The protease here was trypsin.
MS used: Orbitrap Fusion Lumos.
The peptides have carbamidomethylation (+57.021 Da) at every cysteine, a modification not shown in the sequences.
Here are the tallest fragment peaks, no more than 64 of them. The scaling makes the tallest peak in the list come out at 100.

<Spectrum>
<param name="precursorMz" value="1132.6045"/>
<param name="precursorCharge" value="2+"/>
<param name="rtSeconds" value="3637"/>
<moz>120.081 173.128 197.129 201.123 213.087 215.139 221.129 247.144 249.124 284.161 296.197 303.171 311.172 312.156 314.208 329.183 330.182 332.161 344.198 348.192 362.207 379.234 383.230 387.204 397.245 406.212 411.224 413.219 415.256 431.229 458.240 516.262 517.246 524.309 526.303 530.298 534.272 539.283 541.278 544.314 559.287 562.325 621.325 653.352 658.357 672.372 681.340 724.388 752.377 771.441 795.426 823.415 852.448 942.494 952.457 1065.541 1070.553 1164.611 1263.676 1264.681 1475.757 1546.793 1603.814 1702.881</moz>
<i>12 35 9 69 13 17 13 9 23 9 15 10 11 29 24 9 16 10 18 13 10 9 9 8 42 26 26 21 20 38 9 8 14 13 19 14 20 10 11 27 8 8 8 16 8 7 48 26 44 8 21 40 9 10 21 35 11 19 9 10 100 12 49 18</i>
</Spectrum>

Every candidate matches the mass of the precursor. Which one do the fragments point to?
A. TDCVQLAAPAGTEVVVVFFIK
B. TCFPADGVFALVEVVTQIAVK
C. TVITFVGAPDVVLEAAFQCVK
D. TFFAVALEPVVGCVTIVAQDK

Pick C, TVITFVGAPDVVLEAAFQCVK.

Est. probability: 99%
Peak assignments: 120.081 = imm. F; 173.128 = a2; 197.129 = internal-IT-H2O; 201.123 = b2; 213.087 = internal-PD; 215.139 = internal-IT; 221.129 = internal-TF-CO; 247.144 = internal-FV; 249.124 = internal-TF; 296.197 = b3-H2O; 312.156 = internal-PDV; 314.208 = b3; 330.182 = internal-TFV-H2O; 344.198 = internal-ITF-H2O; 348.192 = internal-TFV; 362.207 = internal-ITF; 397.245 = b4-H2O; 406.212 = y3; 411.224 = internal-PDVV; 415.256 = b4; 516.262 = y4-H2O; 517.246 = y4-NH3; 524.309 = internal-PDVVL; 534.272 = y4; 544.314 = b5-H2O; 562.325 = b5; 653.352 = internal-PDVVLE; 681.340 = y5; 752.377 = y6; 771.441 = b8-H2O; 823.415 = y7; 952.457 = y8; 1065.541 = y9; 1164.611 = y10; 1263.676 = y11; 1264.681 = y11 M+1; 1475.757 = y13; 1546.793 = y14; 1603.814 = y15; 1702.881 = y16